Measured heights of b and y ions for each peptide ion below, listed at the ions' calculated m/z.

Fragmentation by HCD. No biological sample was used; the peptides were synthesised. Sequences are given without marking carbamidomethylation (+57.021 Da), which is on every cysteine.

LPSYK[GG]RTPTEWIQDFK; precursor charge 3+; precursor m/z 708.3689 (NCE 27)
1) (147.11 0.158) <y1>
2) (211.14 0.132) <b2>
3) (294.18 0.763) <y2>
4) (298.18 0.079) <b3>
5) (409.21 0.079) <y3>
6) (480.77 0.053) <b7(2+)>
7) (537.27 0.079) <y4>
8) (579.82 0.053) <b9(2+)>
9) (644.34 0.079) <b10(2+)>
10) (650.35 0.105) <y5>
11) (703.38 0.105) <b5>
12) (710.86 0.079) <y11(2+)>
13) (737.38 0.184) <b11(2+)>
14) (793.92 0.079) <b12(2+)>
15) (831.93 0.158) <y12(2+)>
16) (836.43 0.132) <y6>
17) (857.95 0.053) <b13(2+)>
18) (913.47 0.211) <y13(2+)>
19) (915.46 0.421) <b14(2+)>
20) (956.98 1.000) <y14(2+)>
21) (960.53 0.053) <b7>
22) (965.47 0.079) <y7>
23) (989.00 0.053) <b15(2+)>
24) (1005.51 0.579) <y15(2+)>
25) (1163.57 0.053) <y9>

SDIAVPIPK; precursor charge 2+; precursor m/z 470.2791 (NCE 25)
1) (147.11 0.020) <y1>
2) (203.07 0.280) <b2>
3) (244.17 0.400) <y2>
4) (277.19 0.010) <y5(2+)>
5) (316.15 0.260) <b3>
6) (357.25 0.010) <y3>
7) (369.25 0.290) <y7(2+)>
8) (387.19 0.200) <b4>
9) (454.30 0.490) <y4>
10) (486.26 0.090) <b5>
11) (553.37 0.380) <y5>
12) (583.31 0.010) <b6>
13) (624.41 1.000) <y6>
14) (696.39 0.020) <b7>
15) (737.49 0.350) <y7>
16) (852.52 0.020) <y8>

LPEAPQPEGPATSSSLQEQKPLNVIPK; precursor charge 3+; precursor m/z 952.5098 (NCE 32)
1) (147.11 0.090) <y1>
2) (211.14 0.150) <b2>
3) (244.17 1.000) <y2>
4) (340.19 0.190) <b3>
5) (357.25 0.080) <y3>
6) (411.22 0.260) <b4>
7) (456.32 0.010) <y4>
8) (508.28 0.020) <b5>
9) (570.36 0.020) <y5>
10) (636.34 0.310) <b6>
11) (647.38 0.010) <y11(2+)>
12) (780.50 0.190) <y7>
13) (834.47 0.030) <y15(2+)>
14) (862.43 0.080) <b8>
15) (884.99 0.020) <y16(2+)>
16) (908.59 0.070) <y8>
17) (919.45 0.080) <b9>
18) (969.04 0.030) <y18(2+)>
19) (997.55 0.070) <y19(2+)>
20) (1036.65 0.040) <y9>
21) (1062.07 0.010) <y20(2+)>
22) (1087.54 0.070) <b11>
23) (1110.60 0.320) <y21(2+)>
24) (1143.58 0.020) <b22(2+)>
25) (1165.69 0.070) <y10>
26) (1174.63 0.010) <y22(2+)>
27) (1188.59 0.040) <b12>
28) (1200.61 0.020) <b23(2+)>
29) (1223.15 0.130) <y23(2+)>
30) (1250.14 0.030) <b24(2+)>
31) (1258.67 0.020) <y24(2+)>
32) (1275.62 0.020) <b13>
33) (1293.75 0.040) <y11>
34) (1306.68 0.020) <b25(2+)>
35) (1362.65 0.010) <b14>
36) (1406.84 0.020) <y12>
37) (1449.69 0.020) <b15>
38) (1562.77 0.020) <b16>
39) (1667.93 0.020) <y15>
40) (1690.83 0.020) <b17>
41) (1947.93 0.020) <b19>

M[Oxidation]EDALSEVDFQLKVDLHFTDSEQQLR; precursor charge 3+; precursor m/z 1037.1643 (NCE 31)
1) (175.12 0.370) <y1>
2) (277.09 0.667) <b2>
3) (288.20 0.074) <y2>
4) (392.11 0.963) <b3>
5) (463.15 1.000) <b4>
6) (544.32 0.148) <y4>
7) (576.23 0.185) <b5>
8) (630.80 0.259) <y10(2+)>
9) (687.34 0.185) <y11(2+)>
10) (760.39 0.741) <y6>
11) (858.44 0.296) <y14(2+)>
12) (875.42 0.259) <y7>
13) (914.98 0.074) <y15(2+)>
14) (976.47 0.556) <y8>
15) (1052.54 0.556) <y17(2+)>
16) (1110.06 0.444) <y18(2+)>
17) (1123.54 0.815) <y9>
18) (1159.59 0.333) <y19(2+)>
19) (1224.11 0.185) <y20(2+)>
20) (1260.60 0.556) <y10>
21) (1267.63 0.926) <y21(2+)>
22) (1324.17 0.296) <y22(2+)>
23) (1359.69 0.259) <y23(2+)>
24) (1373.68 0.407) <y11>
25) (1417.20 0.148) <y24(2+)>
26) (1488.71 0.333) <y12>
27) (1587.78 0.296) <y13>
28) (1715.87 0.111) <y14>
29) (1736.80 0.074) <b15>

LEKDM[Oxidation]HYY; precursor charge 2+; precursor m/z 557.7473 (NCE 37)
1) (182.08 1.000) <y1>
2) (243.13 0.667) <b2>
3) (345.14 0.727) <y2>
4) (385.68 0.192) <b6(2+)>
5) (436.68 0.404) <y6(2+)>
6) (467.21 0.081) <b7(2+)>
7) (482.20 0.818) <y3>
8) (486.26 0.202) <b4>
9) (501.21 0.131) <y7(2+)>
10) (629.24 0.333) <y4>
11) (633.29 0.121) <b5>
12) (744.27 0.374) <y5>
13) (770.35 0.545) <b6>
14) (872.36 0.596) <y6>
15) (1001.40 0.323) <y7>

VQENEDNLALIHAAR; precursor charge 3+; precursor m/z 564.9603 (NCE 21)
1) (227.63 0.010) <y4(2+)>
2) (228.13 0.300) <b2>
3) (284.17 0.010) <y5(2+)>
4) (317.19 0.020) <y3>
5) (340.71 0.020) <y6(2+)>
6) (357.18 0.050) <b3>
7) (376.23 0.020) <y7(2+)>
8) (454.25 0.060) <y4>
9) (489.80 0.020) <y9(2+)>
10) (547.31 0.060) <y10(2+)>
11) (567.34 0.050) <y5>
12) (611.83 0.080) <y11(2+)>
13) (668.85 0.200) <y12(2+)>
14) (680.42 0.040) <y6>
15) (724.36 0.120) <b13(2+)>
16) (733.37 1.000) <y13(2+)>
17) (751.46 0.040) <y7>
18) (797.40 0.050) <y14(2+)>
19) (829.33 0.020) <b7>
20) (1013.45 0.010) <b9>

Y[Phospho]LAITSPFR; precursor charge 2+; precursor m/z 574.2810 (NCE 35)
1) (175.12 0.110) <y1>
2) (322.19 0.020) <y2>
3) (357.12 0.690) <b2>
4) (419.24 0.170) <y3>
5) (428.16 0.240) <b3>
6) (506.27 0.270) <y4>
7) (607.32 1.000) <y5>
8) (720.40 0.610) <y6>
9) (791.44 0.880) <y7>
10) (904.53 0.030) <y8>

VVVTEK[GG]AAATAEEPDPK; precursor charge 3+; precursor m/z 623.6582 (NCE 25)
1) (147.11 0.090) <y1>
2) (199.14 0.890) <b2>
3) (244.17 0.880) <y2>
4) (298.21 0.200) <b3>
5) (443.71 0.090) <y8(2+)>
6) (456.25 0.280) <y4>
7) (585.29 0.510) <y5>
8) (671.34 0.290) <y12(2+)>
9) (714.33 0.420) <y6>
10) (735.86 0.230) <y13(2+)>
11) (785.37 0.420) <y7>
12) (786.38 0.490) <y14(2+)>
13) (835.92 1.000) <y15(2+)>
14) (885.45 0.100) <y16(2+)>
15) (886.42 0.550) <y8>
16) (957.45 0.260) <y9>
17) (1028.49 0.240) <y10>
18) (1099.53 0.240) <y11>

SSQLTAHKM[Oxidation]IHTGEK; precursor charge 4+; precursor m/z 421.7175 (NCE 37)
1) (147.11 0.620) <y1>
2) (175.07 0.540) <b2>
3) (217.62 0.020) <y4(2+)>
4) (276.16 0.110) <y2>
5) (286.15 0.160) <y5(2+)>
6) (333.18 0.560) <y3>
7) (366.19 0.110) <y9(3+)>
8) (389.87 0.040) <y10(3+)>
9) (416.21 0.150) <b4>
10) (423.55 0.110) <y11(3+)>
11) (434.22 1.000) <y4>
12) (451.23 0.030) <b12(3+)>
13) (461.25 0.030) <y12(3+)>
14) (480.25 0.160) <y8(2+)>
15) (548.78 0.390) <y9(2+)>
16) (571.28 0.540) <y5>
17) (584.30 0.140) <y10(2+)>
18) (625.82 0.120) <b11(2+)>
19) (634.82 0.230) <y11(2+)>
20) (684.37 0.280) <y6>
21) (691.37 0.160) <y12(2+)>
22) (831.40 0.260) <y7>
23) (959.50 0.190) <y8>

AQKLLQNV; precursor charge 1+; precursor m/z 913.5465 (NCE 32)
1) (118.09 0.010) <y1>
2) (200.10 0.400) <b2>
3) (232.13 0.070) <y2>
4) (328.20 0.220) <b3>
5) (360.19 0.070) <y3>
6) (441.28 1.000) <b4>
7) (473.27 0.020) <y4>
8) (554.37 0.450) <b5>
9) (586.36 0.030) <y5>
10) (682.42 0.170) <b6>
11) (714.45 0.180) <y6>
12) (796.47 0.080) <b7>

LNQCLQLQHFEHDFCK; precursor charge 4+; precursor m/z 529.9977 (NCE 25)
1) (147.11 0.037) <y1>
2) (228.13 0.333) <b2>
3) (307.14 0.037) <y2>
4) (353.65 0.037) <y5(2+)>
5) (356.19 0.111) <b3>
6) (454.21 0.204) <y3>
7) (491.71 0.056) <y7(2+)>
8) (496.89 0.130) <y11(3+)>
9) (516.22 0.130) <b4>
10) (516.92 0.037) <b12(3+)>
11) (534.59 0.333) <y12(3+)>
12) (560.24 0.352) <y8(2+)>
13) (569.24 0.093) <y4>
14) (587.93 0.648) <y13(3+)>
15) (624.27 0.222) <y9(2+)>
16) (629.31 0.056) <b5>
17) (630.62 0.889) <y14(3+)>
18) (657.63 0.333) <b15(3+)>
19) (668.63 1.000) <y15(3+)>
20) (680.81 0.796) <y10(2+)>
21) (706.30 0.037) <y5>
22) (744.84 0.426) <y11(2+)>
23) (757.37 0.037) <b6>
24) (801.38 0.407) <y12(2+)>
25) (835.34 0.056) <y6>
26) (881.40 0.463) <y13(2+)>
27) (982.41 0.074) <y7>

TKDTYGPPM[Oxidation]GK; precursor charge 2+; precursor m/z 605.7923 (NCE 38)
1) (147.11 0.064) <y1>
2) (204.13 0.213) <y2>
3) (230.15 0.617) <b2>
4) (345.18 0.436) <b3>
5) (351.17 0.106) <y3>
6) (382.18 0.021) <b7(2+)>
7) (446.22 0.085) <b4>
8) (448.22 0.362) <y4>
9) (545.28 1.000) <y5>
10) (555.27 0.117) <y10(2+)>
11) (602.30 0.989) <y6>
12) (609.29 0.053) <b5>
13) (666.31 0.074) <b6>
14) (763.36 0.011) <b7>
15) (765.36 0.319) <y7>
16) (866.41 0.245) <y8>
17) (981.43 0.479) <y9>

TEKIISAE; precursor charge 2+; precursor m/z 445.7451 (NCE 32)
1) (148.06 1.000) <y1>
2) (219.10 0.320) <y2>
3) (231.10 0.130) <b2>
4) (306.13 0.060) <y3>
5) (336.70 0.020) <b6(2+)>
6) (359.19 0.090) <b3>
7) (419.21 0.040) <y4>
8) (472.28 0.260) <b4>
9) (585.36 0.080) <b5>
10) (660.39 0.200) <y6>
11) (672.39 0.100) <b6>
12) (743.43 0.040) <b7>
13) (789.44 0.040) <y7>